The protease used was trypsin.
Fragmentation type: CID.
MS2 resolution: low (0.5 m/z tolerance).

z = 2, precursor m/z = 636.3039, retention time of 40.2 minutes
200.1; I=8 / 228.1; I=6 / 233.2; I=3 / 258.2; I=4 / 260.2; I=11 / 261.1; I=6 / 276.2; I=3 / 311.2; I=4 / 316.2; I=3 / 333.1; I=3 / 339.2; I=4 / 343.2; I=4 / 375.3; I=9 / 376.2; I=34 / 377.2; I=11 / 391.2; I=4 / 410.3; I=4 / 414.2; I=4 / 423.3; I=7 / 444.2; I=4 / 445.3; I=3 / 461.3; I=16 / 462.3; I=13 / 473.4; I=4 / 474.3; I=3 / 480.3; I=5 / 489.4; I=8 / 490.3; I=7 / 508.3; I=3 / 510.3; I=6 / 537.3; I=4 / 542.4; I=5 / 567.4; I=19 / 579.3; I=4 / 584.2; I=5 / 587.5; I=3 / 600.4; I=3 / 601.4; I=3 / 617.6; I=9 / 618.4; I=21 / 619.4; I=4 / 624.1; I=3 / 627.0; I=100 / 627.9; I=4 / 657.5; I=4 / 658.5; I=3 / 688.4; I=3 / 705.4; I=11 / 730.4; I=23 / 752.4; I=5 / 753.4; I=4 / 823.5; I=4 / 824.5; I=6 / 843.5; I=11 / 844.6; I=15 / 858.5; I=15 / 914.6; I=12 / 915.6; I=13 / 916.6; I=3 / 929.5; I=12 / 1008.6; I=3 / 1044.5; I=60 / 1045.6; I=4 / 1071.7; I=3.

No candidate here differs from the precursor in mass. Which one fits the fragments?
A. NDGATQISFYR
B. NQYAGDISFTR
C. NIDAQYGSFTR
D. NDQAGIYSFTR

Option C. The number of matched b and y ions is 4 for A, 4 for B, 14 for C and 6 for D.

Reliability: confident, 99%
Fragment annotation: {"y2": 276.2, "y3": 423.3, "y4": 510.3, "y5": 567.4, "y6": 730.4, "y7": 858.5, "y8": 929.5, "y9": 1044.5, "y10^2+": 579.3, "b2": 228.1, "b3": 343.2, "b4": 414.2, "b5": 542.4, "b6": 705.4, "y2-H2O": 258.2, "b6-NH3": 688.4, "a2": 200.1, "precursor-H2O^2+": 627.0, "y9 iso1": 1045.6}